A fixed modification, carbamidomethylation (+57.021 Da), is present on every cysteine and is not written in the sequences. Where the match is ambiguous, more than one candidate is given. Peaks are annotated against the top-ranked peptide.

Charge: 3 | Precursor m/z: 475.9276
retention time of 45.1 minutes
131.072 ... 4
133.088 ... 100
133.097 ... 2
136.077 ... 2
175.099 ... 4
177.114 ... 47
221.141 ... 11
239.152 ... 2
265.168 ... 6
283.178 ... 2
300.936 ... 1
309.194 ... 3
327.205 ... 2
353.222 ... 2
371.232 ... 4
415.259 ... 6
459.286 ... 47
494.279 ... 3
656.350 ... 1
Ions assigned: 494.279: y4, 136.077: Y immonium
Putative IDs:
1) QLREEYLTAFR: 60%
Observed mass: 1424.761 Da

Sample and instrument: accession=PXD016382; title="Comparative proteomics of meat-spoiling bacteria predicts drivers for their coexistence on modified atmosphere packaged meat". Experimental condition: material: bacterial cells; medium: meat simulation medium; time: exponential growth phase. Digestion protease: trypsin. Mass spectrometer Q Exactive HF-X, fragmentation HCD.